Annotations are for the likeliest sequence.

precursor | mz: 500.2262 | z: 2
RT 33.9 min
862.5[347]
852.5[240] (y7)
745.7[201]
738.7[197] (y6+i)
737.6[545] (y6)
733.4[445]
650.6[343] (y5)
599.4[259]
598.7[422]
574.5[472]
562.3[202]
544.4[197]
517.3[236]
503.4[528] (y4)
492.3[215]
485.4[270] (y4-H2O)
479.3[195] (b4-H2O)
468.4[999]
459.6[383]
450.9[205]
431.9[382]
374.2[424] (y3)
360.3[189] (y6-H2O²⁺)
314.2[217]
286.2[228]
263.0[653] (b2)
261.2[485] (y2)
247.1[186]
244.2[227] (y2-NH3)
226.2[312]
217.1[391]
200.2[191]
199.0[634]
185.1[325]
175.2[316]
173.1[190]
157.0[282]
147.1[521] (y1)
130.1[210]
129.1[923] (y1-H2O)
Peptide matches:
1. M[+15.9949]DSFELNK (confident, 99%)
Mods: oxidation on M1; Mass error: -0.1 ppm; Explained intensity: 40%; Cleavages seen: 7 of 7; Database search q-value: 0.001; Observed mass: 998.438 Da

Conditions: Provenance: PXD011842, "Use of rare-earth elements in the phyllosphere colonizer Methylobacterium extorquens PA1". The sample was taken from Methylorubrum extorquens PA1. Experimental condition: strain: PA1; material: bacterial cells. Proteins were subjected to digestion with trypsin. Spectra were recorded on Orbitrap Fusion using HCD fragmentation. Fragments were measured at unit resolution, so match them within 0.5 m/z.